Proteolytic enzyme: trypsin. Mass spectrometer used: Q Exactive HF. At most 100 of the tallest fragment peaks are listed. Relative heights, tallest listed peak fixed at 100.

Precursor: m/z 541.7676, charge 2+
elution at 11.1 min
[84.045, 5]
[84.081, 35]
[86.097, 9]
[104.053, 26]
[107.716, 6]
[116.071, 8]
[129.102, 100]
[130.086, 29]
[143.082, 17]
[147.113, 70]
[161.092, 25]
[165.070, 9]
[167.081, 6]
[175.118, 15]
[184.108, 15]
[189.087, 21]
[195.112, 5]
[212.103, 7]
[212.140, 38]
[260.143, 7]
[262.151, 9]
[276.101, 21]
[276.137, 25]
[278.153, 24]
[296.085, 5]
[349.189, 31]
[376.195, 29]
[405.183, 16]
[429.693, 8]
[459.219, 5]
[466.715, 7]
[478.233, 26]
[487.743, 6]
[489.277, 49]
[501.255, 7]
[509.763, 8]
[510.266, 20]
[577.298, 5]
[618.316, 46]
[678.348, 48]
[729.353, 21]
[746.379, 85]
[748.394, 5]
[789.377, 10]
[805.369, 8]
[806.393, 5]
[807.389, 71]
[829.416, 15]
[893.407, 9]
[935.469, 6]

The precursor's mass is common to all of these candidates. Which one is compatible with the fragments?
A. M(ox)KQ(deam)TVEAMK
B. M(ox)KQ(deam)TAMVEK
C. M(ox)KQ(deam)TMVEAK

Chosen: A (M(ox)KQ(deam)TVEAMK).

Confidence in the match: near certain, 99%
Ion assignments: 84.045 Imm-E-H2O, 84.081 Imm-K-NH3, 104.053 Imm-M, 129.102 y1-H2O, 130.086 y1-NH3, 147.113 y1, 212.140 b2-CH4SO, 260.143 y2-H2O, 276.137 b2, 278.153 y2, 349.189 y3, 405.183 b3, 478.233 y4, 509.763 p-CH4SO++, 577.298 y5, 678.348 y6, 789.377 y7-H2O, 805.369 b7, 807.389 y7